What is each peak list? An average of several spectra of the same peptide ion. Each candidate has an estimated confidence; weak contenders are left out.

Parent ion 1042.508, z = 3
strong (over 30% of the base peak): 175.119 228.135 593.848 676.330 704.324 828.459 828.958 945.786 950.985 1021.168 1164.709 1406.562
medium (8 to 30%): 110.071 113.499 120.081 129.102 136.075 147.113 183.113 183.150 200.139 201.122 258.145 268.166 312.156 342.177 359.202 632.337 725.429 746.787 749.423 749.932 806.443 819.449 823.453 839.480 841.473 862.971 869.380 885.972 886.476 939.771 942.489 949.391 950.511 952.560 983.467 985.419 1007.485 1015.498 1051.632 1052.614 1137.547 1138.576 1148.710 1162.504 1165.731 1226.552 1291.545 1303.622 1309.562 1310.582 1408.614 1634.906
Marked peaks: y(1) (175.119) | y(3) (359.202) | y(5)++ (258.145) | y(7) (725.429) | y(8) (839.480) | y(9) (952.560) | y(10) (1051.632) | y(11) (1164.709) | b(2) (228.135) | y(3)-NH3 (342.177) | a(2) (200.139) | prec-CH4SO+++ (1021.168) | int. PLG (268.166) | int. PVD (312.156) | immonium Y (136.075) | y(11) iso1 (1165.731)
Interpretation: INPIEDM(+15.99)PY(+44.99)DENGTPVDIVLNPLGVPSR (prob. 85%) / anything else (prob. 15%)
Formula: C135H213N35O48S; Theoretical neutral mass: 3124.5023 Da

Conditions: Organism of origin: Escherichia coli. Fragmentation: HCD.